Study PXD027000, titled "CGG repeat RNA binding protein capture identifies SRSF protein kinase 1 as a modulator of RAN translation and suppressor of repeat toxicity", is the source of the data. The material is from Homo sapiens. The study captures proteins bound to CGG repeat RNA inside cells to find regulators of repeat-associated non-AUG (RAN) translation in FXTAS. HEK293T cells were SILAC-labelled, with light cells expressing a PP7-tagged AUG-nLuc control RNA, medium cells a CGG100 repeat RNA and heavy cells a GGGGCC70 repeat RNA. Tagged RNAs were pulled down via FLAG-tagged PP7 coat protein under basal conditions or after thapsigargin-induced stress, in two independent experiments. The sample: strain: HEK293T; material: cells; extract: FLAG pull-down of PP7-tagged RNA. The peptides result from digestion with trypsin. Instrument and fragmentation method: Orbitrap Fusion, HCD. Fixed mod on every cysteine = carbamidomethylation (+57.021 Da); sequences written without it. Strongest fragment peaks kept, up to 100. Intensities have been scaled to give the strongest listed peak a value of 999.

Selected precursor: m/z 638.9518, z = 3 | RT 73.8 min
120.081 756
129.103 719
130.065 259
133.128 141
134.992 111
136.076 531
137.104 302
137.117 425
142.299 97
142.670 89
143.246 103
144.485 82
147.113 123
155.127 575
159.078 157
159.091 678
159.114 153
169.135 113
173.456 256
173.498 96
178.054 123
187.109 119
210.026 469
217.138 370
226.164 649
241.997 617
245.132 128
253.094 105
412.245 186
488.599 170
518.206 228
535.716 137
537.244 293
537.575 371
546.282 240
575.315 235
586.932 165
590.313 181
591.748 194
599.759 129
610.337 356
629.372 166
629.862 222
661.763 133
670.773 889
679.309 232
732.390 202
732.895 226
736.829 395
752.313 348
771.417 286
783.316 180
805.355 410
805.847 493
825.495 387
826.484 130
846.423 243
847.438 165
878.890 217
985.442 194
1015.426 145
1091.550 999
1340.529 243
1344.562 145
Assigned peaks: 155.127: y1 +K(+8.01), 226.164: y2 +A, 412.245: y3 +W, 575.315: y4 +Y, 846.423: y7 +GVD, 679.309: y11^2+, 736.829: y12^2+ +D, 805.355: y13^2+ +H, 878.890: y14^2+ +F, 159.078: b2 +GT, 1340.529: b12, 670.773: b12^2+, 752.313: b13^2+ +Y, 137.117: y1-H2O, 661.763: b12-H2O^2+, 120.081: imm(F), 136.076: imm(Y), 159.091: imm(W)
Peptide: GTFHDDR(+10.01)DDGVDYWAK(+8.01) - 99%
Chemical formula: C71[13C]12H113N17[15N]6O29 | Calculated mass: 1913.8299 Da | Precursor error: +1.9 ppm | Share of listed intensity explained: 40% | Bonds covered: 9 of 15 | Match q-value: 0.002 | Protein's organism: Homo sapiens